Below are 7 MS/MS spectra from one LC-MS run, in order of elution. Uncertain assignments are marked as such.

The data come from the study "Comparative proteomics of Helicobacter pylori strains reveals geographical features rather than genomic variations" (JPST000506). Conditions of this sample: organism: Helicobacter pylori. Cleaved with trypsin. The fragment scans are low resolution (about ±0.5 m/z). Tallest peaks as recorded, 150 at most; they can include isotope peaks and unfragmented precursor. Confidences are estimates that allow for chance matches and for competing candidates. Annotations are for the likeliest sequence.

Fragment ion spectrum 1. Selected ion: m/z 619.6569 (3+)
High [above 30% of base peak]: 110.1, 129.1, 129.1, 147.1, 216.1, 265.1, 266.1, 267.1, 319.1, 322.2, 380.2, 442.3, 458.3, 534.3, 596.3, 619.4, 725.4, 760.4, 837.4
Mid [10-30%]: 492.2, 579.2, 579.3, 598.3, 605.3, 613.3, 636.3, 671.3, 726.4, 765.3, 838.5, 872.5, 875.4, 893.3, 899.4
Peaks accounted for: 147.1 -> y1, 765.3 -> y12²⁺, 216.1 -> b2, 872.5 -> b7, 129.1 -> y1-H2O, 458.3 -> b4 or y7²⁺
Likeliest peptide: QSIENWNARDLLRNK, likely

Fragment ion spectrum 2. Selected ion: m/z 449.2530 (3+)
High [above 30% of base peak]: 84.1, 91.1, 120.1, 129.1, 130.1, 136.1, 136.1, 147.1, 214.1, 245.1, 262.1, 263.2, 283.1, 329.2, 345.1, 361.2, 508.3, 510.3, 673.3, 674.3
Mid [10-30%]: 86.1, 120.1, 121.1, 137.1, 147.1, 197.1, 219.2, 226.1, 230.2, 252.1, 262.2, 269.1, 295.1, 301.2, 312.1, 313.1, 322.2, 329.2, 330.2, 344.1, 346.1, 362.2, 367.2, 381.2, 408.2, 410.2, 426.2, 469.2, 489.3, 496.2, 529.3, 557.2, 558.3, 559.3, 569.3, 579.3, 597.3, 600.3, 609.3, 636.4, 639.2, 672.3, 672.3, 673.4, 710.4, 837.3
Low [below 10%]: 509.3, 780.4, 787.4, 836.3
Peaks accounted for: 147.1 -> y1, 496.2 -> y9²⁺, 609.3 -> y11²⁺, 426.2 -> b4, 129.1 -> y1-H2O, 408.2 -> b4-H2O, 214.1 -> a2, 600.3 -> b11²⁺ or y11-H2O²⁺, 86.1 -> imm. L/I
Likeliest peptide: KIIAQVIADC(cam)SK, toss-up or TKDNVLANKNTK, long shot
More than one peptide fits the precursor and some of the fragments.

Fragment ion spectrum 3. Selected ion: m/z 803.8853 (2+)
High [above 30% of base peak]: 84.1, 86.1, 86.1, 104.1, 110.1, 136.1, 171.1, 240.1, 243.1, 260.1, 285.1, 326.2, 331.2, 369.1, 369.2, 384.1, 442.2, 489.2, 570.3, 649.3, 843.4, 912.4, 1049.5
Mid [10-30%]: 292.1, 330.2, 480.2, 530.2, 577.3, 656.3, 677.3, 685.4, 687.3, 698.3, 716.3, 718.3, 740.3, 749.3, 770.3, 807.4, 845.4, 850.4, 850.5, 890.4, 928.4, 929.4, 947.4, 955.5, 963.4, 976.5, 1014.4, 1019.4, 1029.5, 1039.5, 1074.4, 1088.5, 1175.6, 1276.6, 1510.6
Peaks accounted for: 687.3 -> y6, 850.4 -> y7, 1175.6 -> y10, 260.1 -> b2, 1019.4 -> b9, 947.4 -> y8-H2O, 243.1 -> b2-NH3, 740.3 -> b7-NH3, 331.2 -> y3 or b3, 1276.6 -> y11 or b11, 86.1 -> imm. L/I, 136.1 -> imm. Y
Likeliest peptide: MQATPLDYVQEPSK, near certain

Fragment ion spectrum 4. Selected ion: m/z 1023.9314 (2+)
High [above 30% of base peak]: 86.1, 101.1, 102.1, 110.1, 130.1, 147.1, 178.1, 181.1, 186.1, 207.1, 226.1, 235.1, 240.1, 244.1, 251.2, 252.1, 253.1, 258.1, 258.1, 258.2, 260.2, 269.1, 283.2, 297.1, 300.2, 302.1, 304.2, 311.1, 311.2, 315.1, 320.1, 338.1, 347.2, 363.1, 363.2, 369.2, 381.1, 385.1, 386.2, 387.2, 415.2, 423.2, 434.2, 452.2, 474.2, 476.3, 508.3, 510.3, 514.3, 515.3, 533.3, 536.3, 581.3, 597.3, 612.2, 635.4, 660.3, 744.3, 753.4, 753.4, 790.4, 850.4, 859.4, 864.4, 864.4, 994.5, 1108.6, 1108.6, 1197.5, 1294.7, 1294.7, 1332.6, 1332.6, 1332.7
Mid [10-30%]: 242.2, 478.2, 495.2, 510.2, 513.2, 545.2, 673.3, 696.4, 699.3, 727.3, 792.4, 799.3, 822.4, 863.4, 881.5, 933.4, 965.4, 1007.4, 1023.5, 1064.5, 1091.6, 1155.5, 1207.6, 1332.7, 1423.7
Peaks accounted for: 147.1 -> y1, 533.3 -> y4, 965.4 -> y7, 1197.5 -> y9, 300.2 -> b3, 536.3 -> b5, 933.4 -> b10-H2O, 1064.5 -> b11-H2O, 822.4 -> b15²⁺ or a9, 850.4 -> y6 or b9, 110.1 -> imm. H
Likeliest peptide: IGEVHDGAATMDWMEQEK, very likely

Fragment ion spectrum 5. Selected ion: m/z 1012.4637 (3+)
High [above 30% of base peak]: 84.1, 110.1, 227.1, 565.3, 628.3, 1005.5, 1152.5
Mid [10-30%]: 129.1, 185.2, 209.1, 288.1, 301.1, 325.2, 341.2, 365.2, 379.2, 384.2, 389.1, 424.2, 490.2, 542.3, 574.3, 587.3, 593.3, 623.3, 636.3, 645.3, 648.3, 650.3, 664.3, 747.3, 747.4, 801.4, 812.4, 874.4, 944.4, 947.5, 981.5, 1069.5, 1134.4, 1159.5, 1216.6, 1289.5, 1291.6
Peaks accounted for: 565.3 -> y5, 664.3 -> y6, 801.4 -> y7, 1291.6 -> y11, 874.4 -> y15²⁺, 650.3 -> b5, 1152.5 -> b10, 1289.5 -> b11, 645.3 -> b11²⁺, 129.1 -> y1-H2O, 301.1 -> y3-H2O, 947.5 -> y8-NH3, 227.1 -> b2-NH3, 747.3 -> b6-NH3, 1134.4 -> b10-H2O, 110.1 -> imm. H
Likeliest peptide: KDMQFNDTTAHIEVNPETYHVFVDGK, very likely

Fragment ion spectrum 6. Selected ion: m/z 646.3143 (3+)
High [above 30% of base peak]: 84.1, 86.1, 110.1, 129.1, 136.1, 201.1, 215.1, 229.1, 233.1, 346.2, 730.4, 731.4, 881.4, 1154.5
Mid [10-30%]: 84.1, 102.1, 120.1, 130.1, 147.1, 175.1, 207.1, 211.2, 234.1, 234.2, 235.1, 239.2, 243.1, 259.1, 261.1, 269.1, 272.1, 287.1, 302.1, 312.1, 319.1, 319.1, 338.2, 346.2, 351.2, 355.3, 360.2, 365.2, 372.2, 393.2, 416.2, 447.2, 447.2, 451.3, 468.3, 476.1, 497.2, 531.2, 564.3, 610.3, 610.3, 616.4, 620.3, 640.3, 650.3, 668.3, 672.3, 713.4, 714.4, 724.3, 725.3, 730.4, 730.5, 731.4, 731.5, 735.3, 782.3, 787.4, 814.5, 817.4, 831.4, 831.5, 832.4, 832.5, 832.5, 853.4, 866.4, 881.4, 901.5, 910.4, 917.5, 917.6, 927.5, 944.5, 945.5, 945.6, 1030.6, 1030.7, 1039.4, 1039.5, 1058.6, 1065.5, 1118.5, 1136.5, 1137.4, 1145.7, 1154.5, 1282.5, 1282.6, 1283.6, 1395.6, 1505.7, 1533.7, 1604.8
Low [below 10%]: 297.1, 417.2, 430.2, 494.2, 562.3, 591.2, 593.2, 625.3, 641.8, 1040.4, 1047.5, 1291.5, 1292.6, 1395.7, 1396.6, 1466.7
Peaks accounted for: nothing assigned
Likeliest peptide: no reliable match

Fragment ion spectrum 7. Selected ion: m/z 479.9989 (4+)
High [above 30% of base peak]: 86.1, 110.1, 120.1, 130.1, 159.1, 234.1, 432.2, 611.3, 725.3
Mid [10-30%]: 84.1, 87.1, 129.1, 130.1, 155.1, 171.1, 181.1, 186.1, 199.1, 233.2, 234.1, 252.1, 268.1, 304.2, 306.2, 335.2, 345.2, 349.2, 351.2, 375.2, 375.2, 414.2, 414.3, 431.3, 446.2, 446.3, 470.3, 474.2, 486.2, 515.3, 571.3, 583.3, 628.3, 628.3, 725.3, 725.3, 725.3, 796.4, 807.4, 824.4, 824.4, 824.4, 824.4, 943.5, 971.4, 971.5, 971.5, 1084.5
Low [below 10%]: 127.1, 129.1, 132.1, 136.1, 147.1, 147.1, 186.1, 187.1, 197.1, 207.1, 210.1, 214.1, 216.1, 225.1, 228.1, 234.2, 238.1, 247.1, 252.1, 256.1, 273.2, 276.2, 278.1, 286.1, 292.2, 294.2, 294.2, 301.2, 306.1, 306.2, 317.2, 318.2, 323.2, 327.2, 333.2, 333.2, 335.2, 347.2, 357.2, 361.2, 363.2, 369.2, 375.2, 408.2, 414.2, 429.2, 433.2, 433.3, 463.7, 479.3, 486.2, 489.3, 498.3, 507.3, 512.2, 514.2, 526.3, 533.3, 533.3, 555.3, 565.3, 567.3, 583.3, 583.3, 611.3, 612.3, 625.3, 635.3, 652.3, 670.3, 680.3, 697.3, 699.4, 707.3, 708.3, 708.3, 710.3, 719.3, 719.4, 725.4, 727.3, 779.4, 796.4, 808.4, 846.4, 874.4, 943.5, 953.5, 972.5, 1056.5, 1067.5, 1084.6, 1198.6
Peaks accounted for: 147.1 -> y1, 234.1 -> y2, 335.2 -> y3, 432.2 -> y4, 533.3 -> y5, 719.3 -> y6, 155.1 -> b2, 375.2 -> b4, 474.2 -> b5, 611.3 -> b6, 306.2 -> b6²⁺, 725.3 -> b7, 363.2 -> b7²⁺, 824.4 -> b8, 971.4 -> b9, 486.2 -> b9²⁺, 1084.5 -> b10, 1198.6 -> b11, 129.1 -> y1-H2O, 130.1 -> y1-NH3, 216.1 -> y2-H2O, 317.2 -> y3-H2O, 414.3 -> y4-H2O, 357.2 -> b4-H2O, 707.3 -> b7-H2O, 708.3 -> b7-NH3, 953.5 -> b9-H2O, 127.1 -> a2, 347.2 -> a4, 446.3 -> a5, 583.3 -> a6, 697.3 -> a7, 515.3 -> y5-H2O or y13³⁺, 86.1 -> imm. L/I, 110.1 -> imm. H, 120.1 -> imm. F, 136.1 -> imm. Y, 159.1 -> imm. W, 433.2 -> y4 M+1, 612.3 -> b6 M+1
Likeliest peptide: PGYGVHNVFINWTPTSK, very likely